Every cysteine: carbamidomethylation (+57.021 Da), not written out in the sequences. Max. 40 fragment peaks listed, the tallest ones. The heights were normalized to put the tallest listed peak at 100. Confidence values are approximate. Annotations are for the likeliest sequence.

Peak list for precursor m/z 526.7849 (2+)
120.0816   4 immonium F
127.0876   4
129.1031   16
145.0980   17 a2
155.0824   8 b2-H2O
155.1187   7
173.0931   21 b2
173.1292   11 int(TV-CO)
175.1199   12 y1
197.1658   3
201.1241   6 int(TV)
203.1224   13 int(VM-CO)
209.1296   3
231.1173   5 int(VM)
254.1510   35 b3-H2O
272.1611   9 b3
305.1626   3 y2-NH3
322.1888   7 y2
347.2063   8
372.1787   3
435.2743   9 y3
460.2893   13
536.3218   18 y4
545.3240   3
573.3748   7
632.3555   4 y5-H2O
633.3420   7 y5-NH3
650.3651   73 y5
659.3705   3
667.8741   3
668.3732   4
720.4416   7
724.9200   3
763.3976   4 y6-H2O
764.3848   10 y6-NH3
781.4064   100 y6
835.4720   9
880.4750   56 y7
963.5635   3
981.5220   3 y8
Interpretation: ATVMNTLFR (confidence 99%)
Precursor error: +6.5 ppm
Backbone bonds with an ion: 8 of 8
Protein match: Activating signal cointegrator 1 complex subunit 1 (ASCC1, Q8N9N2)
Location: 306-314
Precursor neutral mass: 1051.555 Da

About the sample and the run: Sampled organism(s): Homo sapiens. For these spectra the fragmentation method was HCD.